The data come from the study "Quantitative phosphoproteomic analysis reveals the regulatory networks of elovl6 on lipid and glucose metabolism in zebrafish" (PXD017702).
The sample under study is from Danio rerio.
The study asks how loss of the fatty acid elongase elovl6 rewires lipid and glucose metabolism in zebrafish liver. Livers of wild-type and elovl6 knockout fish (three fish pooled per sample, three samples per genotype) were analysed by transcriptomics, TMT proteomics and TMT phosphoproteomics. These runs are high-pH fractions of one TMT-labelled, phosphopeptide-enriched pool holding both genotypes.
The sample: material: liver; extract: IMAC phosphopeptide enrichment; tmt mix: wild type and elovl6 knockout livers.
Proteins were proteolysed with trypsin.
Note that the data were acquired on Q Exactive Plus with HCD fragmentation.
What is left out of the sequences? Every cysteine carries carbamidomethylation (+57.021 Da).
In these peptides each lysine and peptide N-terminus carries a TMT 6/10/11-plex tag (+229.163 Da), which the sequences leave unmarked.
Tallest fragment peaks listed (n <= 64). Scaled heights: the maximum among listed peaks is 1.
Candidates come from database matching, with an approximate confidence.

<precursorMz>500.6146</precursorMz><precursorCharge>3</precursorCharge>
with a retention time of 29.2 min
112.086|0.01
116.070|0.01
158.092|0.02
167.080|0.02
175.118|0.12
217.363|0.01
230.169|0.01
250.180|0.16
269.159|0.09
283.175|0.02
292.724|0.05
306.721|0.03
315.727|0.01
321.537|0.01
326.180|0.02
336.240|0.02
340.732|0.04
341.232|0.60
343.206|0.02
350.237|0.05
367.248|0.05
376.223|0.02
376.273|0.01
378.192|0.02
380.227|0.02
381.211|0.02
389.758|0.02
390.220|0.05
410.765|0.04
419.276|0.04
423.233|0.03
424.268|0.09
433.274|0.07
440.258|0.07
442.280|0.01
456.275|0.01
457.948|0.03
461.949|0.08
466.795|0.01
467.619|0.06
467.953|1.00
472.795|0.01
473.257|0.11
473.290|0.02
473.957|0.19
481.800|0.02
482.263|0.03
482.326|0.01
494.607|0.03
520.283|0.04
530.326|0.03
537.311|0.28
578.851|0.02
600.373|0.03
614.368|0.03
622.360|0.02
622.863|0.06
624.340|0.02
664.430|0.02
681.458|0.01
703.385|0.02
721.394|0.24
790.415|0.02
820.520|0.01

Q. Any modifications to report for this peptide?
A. Yes; phosphorylation on S4.

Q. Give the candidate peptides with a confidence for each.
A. {"LRLS[Phospho]PSPPPAR": "secure, 99%"}

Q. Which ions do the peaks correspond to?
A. y1 = 175.118, y3 = 343.206, y4 = 440.258, y5 = 537.311, y5^2 = 269.159, y6 = 624.340, y7 = 721.394, b2^2 = 250.180, b3^2 = 306.721, b4^2 = 390.220, b6^2 = 482.263, y1-NH3 = 158.092, y3-NH3 = 326.180, y4-NH3 = 423.233, y5-NH3 = 520.283, y7-H2O = 703.385, y8-H3PO4 = 790.415, b2-NH3 = 482.326, b4-H3PO4 = 681.458, b4-H3PO4^2 = 341.232, b4-H2O^2 = 381.211, b5-H3PO4^2 = 389.758, b6-H3PO4^2 = 433.274, b6-H2O^2 = 473.257, b7-H3PO4^2 = 481.800, b8-H3PO4^2 = 530.326, b9-H3PO4^2 = 578.851, b10-H3PO4^2 = 614.368, prec-H3PO4^3 = 467.953, prec-H2O^3 = 494.607, imm(R-NH3) = 112.086, cleaved tag = 230.169

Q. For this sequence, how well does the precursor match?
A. The m/z calculates to 500.6147, so the error is -0.3 ppm.